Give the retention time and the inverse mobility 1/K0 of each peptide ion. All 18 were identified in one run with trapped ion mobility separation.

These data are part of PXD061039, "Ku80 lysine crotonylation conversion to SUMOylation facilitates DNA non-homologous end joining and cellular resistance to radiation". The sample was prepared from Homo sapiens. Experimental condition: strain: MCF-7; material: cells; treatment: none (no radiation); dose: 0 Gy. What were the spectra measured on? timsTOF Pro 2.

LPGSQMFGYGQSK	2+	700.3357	32.8	1.003
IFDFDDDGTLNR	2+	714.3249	46.9	0.995
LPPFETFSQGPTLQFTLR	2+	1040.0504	78.1	1.217
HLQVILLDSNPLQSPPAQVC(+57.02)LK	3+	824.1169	66.3	0.963
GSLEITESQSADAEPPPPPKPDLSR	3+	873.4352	34.9	0.995
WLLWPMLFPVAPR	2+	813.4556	88.6	1.060
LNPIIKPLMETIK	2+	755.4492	52.0	1.067
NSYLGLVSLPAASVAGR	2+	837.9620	63.8	1.091
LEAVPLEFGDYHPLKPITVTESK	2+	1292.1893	58.7	1.355
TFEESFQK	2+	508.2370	13.6	0.835
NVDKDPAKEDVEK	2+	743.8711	1.7	0.997
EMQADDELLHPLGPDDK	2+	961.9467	39.5	1.196
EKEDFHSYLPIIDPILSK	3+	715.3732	67.5	0.898
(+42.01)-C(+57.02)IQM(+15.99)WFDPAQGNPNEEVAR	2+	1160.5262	54.8	1.251
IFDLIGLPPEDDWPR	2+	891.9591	80.4	1.113
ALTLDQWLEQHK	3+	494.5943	47.2	0.799
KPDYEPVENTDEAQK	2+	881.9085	7.7	1.070
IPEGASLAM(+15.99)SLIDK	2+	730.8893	51.5	1.050